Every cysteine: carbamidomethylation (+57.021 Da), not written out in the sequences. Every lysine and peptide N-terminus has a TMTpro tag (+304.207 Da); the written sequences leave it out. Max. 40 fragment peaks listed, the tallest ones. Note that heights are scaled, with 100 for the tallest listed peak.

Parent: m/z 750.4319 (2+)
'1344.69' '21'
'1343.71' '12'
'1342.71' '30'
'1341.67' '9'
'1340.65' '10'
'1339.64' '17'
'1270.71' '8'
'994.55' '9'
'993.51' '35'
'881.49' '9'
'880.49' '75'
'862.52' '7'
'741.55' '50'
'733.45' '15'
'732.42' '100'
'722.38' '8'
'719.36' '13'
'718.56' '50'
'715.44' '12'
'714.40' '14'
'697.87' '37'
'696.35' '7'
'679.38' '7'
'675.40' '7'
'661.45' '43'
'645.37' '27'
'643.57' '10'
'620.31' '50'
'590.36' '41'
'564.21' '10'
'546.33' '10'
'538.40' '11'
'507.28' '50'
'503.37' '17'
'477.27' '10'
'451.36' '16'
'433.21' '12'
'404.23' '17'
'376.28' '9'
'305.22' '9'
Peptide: SDIPSGTSK
Certainty: 0.99
Modifications: only the fixed ones
Calculated mass: 1498.8488 Da
Error: +0.3 ppm
Intensity explained: 37%
Bonds covered: 5 of 8
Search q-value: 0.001
Organism: Homo sapiens
Stretches of unproven order: S1-D2, P4-S5, G6-T7
Annotated peaks: 880.49 y6; 507.28 b2; 620.31 b3; 741.55 prec-H2O^2; 993.51 y7; 451.36 y1; 433.21 y1-H2O; 538.40 y2; 881.49 y6 iso1; 994.55 y7 iso1; 696.35 y4; 862.52 y6-H2O; 679.38 y4-NH3

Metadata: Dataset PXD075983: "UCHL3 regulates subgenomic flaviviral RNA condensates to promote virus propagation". The sample derives from Homo sapiens. Recorded for this sample: strain: HEK293; material: streptavidin pulldown of cell lysate; extract: biotinylated proteins (BASU proximity labelling, streptavidin enrichment); mixed conditions: ZIKV sfRNA-BoxB or control RNA motif, Zika virus or mock infection. Digestion protease: trypsin. Peptides were fragmented with CID and the spectra were recorded on Q Exactive HF. Fragments were measured at unit resolution, so match them within 0.5 m/z.